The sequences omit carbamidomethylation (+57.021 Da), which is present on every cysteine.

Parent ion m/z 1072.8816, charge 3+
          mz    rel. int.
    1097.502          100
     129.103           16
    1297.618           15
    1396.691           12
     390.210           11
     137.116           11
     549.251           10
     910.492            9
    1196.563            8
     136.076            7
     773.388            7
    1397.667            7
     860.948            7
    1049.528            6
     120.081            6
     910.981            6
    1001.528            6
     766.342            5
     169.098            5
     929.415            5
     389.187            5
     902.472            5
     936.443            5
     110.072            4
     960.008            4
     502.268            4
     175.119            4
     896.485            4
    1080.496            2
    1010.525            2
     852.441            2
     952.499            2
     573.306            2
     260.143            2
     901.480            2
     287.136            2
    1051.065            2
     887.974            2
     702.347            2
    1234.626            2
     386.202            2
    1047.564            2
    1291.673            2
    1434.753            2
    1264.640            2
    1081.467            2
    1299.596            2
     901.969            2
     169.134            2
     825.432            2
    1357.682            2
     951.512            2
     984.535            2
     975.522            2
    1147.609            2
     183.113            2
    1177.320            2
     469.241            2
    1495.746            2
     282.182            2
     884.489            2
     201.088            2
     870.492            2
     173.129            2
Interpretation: MKEIAEAYLGKTVTNAVVTVPAYFNDSQR picked at isotope +1
Confidence: high
Mods: none
Elemental formula: C143H227N37O45S
Theoretical neutral mass: 3214.6332 Da
Bonds covered: 20 of 28
Protein: Heat shock cognate 71 kDa protein (HSPA8, P11142)
Observed mass: 3215.623 Da (M+1 peak)
Order not fixed by the main ion series: M1-K2, G10-K11, T12-V13, T14-N15, P21-A22, F24-D26, S27-Q28
Peaks accounted for: 120.081 is F immonium, 136.076 is Y immonium, 169.098 is internal-PA, 175.119 is y1+, 201.088 is internal-AE, 260.143 is b2+, 287.136 is internal-TNA, 386.202 is internal-VTNA, 389.187 is b3+, 390.210 is y3+, 502.268 is b4+, 549.251 is y9++, 573.306 is b5+, 702.347 is b6+, 766.342 is y6+, 773.388 is b7+, 825.432 is b15++, 852.441 is b16-NH3++, 860.948 is b16++, 901.480 is b17-H2O++, 901.969 is b17-NH3++, 902.472 is b17-NH3++ M+1, 910.492 is b17++, 929.415 is y7+, 936.443 is b8+, 951.512 is b18-NH3++, 960.008 is b18++, 1001.528 is b19-H2O++, 1010.525 is b19++, 1049.528 is b9+, 1051.065 is b20-H2O++, 1080.496 is y9-NH3+, 1097.502 is y9+, 1196.563 is y10+, 1234.626 is b11+, 1297.618 is y11+, 1357.682 is y25++, 1396.691 is y12+, 1434.753 is b13+, 1495.746 is y13+

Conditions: Sample source (organism): Homo sapiens. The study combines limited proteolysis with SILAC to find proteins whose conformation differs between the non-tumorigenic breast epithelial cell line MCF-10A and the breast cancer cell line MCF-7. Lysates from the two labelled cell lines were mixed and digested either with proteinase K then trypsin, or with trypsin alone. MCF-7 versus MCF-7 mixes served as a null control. Recorded for this sample: strain: MCF-7; material: cell lysate; method: SILAC, Q Exactive; silac pair: MCF-7 vs MCF-7 control. The sample was digested using trypsin. Fragmentation used: HCD.